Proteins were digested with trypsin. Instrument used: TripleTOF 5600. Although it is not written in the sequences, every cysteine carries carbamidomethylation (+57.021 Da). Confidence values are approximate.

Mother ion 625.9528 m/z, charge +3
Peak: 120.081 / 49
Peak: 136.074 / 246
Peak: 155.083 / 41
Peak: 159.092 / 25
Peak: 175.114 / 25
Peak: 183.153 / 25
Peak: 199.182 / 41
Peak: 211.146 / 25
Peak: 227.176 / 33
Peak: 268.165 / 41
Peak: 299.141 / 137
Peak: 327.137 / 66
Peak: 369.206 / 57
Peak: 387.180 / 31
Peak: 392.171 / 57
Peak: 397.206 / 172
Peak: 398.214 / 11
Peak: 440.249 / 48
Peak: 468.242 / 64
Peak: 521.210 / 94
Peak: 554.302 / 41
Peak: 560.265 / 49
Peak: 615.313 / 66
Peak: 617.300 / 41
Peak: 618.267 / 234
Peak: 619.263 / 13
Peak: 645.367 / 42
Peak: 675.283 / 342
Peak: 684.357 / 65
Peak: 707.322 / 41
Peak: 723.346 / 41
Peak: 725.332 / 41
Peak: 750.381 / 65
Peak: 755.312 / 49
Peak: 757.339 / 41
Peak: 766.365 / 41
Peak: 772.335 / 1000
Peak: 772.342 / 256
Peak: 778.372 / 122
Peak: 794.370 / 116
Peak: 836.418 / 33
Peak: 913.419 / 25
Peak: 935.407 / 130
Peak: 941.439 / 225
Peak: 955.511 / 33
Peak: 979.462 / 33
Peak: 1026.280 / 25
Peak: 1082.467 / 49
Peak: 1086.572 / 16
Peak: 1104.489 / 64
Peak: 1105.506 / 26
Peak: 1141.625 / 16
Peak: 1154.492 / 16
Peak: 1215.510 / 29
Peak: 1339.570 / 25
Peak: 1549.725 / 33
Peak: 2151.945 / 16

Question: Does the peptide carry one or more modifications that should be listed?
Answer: No, none to report.

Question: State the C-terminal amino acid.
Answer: The residue is arginine (R).

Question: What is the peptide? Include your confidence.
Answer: YYPLGEAFYPGPECGR
Match confidence: 0.99

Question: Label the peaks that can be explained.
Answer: 392.171 = y3, 521.210 = y4, 618.267 = y5, 675.283 = y6, 772.342 = y7, 935.407 = y8, 1082.467 = y9, 1339.570 = y12, 1549.725 = y14, 327.137 = b2, 723.346 = b6, 794.370 = b7, 941.439 = b8, 1104.489 = b9, 755.312 = y7-NH3, 766.365 = y14-H2O++, 299.141 = a2, 155.083 = PG internal, 211.146 = PL internal, 268.165 = PLG internal, 397.206 = PLGE internal, 468.242 = PLGEA internal, 615.313 = PLGEAF internal, 120.081 = imm(F), 136.074 = imm(Y)

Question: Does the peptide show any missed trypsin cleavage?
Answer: None were missed.

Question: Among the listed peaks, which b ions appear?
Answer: b2, b6, b7, b8 and b9.